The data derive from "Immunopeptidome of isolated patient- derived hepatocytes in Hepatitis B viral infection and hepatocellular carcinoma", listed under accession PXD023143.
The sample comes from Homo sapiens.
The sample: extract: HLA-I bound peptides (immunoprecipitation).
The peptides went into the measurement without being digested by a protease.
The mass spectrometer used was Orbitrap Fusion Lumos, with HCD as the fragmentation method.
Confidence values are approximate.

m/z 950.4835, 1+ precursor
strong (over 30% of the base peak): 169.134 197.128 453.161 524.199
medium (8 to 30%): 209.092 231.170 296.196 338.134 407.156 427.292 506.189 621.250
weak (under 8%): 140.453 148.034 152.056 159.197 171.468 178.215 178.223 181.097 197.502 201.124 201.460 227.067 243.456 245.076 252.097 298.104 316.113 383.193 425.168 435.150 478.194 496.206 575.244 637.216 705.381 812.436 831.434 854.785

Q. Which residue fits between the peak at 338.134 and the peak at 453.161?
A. Delta = 115.027; match: aspartate (D) (residue mass 115.027).

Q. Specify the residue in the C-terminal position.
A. L/I, that is, leucine or isoleucine.

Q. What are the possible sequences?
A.
1) [Gln->pyro-Glu]-QPEDAPVVL [secure, 99%]

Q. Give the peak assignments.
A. {"169.134": "internal PV-CO", "181.097": "a2", "197.128": "internal PV", "209.092": "b2", "227.067": "internal ED-H2O", "231.170": "y2", "245.076": "internal ED", "296.196": "internal PVV", "298.104": "internal EDA-H2O", "316.113": "internal EDA", "338.134": "b3", "383.193": "internal DAPV", "425.168": "a4", "427.292": "y4", "435.150": "b4-H2O", "453.161": "b4", "496.206": "a5", "506.189": "b5-H2O", "524.199": "b5", "621.250": "b6"}